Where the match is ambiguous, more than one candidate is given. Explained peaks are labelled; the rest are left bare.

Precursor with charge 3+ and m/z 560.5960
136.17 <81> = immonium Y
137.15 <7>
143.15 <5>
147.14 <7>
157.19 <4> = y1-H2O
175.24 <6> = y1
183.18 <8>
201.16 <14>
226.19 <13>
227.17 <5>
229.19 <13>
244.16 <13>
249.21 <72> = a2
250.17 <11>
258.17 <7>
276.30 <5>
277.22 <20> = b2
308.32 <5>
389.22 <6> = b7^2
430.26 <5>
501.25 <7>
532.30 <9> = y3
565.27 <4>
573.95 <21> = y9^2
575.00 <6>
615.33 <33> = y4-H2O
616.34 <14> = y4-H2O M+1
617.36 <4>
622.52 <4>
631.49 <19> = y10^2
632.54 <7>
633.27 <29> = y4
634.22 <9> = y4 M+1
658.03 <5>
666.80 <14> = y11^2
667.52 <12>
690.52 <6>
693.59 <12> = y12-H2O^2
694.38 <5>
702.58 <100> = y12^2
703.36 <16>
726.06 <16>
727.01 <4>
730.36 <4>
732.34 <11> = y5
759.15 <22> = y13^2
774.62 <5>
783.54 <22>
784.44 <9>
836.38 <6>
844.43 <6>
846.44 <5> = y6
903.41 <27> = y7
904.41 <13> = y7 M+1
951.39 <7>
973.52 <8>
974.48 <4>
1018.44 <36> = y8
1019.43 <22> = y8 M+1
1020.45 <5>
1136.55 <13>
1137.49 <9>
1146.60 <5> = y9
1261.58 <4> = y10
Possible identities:
* YLAADKDGNVTC[Nethylmaleimide]ER (high)
Molecular formula: C70H110N20O26S; Monoisotopic mass: 1678.7621 Da; Error: +2.4 ppm; Backbone bonds with an ion: 12 of 13

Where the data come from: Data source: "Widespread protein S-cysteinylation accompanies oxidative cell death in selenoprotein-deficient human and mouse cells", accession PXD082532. Organisms in this study: Homo sapiens and Mus musculus. The sample: extract: in-gel tryptic digest. The protein sample was treated with trypsin for digestion. Acquisition details: instrument Orbitrap Fusion Lumos, fragmentation HCD. Expect fragment mass errors of up to 0.5 m/z.